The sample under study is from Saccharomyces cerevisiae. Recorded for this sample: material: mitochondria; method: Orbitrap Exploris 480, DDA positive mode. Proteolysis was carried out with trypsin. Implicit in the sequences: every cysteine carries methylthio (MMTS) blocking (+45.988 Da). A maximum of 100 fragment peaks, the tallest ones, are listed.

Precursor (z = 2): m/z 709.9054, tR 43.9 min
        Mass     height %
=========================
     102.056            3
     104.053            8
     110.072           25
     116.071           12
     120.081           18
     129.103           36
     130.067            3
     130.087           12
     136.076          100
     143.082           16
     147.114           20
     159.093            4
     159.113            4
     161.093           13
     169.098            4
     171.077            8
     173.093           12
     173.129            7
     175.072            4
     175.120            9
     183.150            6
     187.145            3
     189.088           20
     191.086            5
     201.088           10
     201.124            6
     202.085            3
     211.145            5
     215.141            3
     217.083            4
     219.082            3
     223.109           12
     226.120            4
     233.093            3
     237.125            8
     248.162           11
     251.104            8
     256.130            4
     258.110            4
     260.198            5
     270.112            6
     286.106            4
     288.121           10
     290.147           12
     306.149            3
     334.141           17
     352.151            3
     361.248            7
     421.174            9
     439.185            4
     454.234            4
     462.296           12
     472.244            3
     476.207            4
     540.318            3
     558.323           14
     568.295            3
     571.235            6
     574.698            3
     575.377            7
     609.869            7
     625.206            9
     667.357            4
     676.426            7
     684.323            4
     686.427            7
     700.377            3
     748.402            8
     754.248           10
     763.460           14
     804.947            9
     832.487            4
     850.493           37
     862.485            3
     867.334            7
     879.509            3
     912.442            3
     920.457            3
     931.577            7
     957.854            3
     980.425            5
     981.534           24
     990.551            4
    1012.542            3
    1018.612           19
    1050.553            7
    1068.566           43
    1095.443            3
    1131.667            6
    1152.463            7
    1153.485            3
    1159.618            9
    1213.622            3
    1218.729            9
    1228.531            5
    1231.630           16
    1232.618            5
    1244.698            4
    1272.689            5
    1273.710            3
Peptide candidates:
1. AESLSSIRPAFIK (99%)
Calculated mass: 1417.7929 Da
Explained intensity: 22%
Cleavages seen: 7 of 12
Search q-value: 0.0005
Taxon: Saccharomyces cerevisiae
Neutral mass: 1417.796 Da
Order not shown by the fragments: A1-E2, S6-A10
Ion assignments: 147.114 -> y1, 260.198 -> y2, 931.577 -> y8, 1018.612 -> y9, 1218.729 -> y11, 609.869 -> y11^2+, 201.088 -> b2, 288.121 -> b3, 1012.542 -> b10, 1159.618 -> b11, 1272.689 -> b12, 129.103 -> y1-18, 130.087 -> y1-17, 558.323 -> y5-17, 270.112 -> b3-18, 173.093 -> a2, 102.056 -> immonium E, 120.081 -> immonium F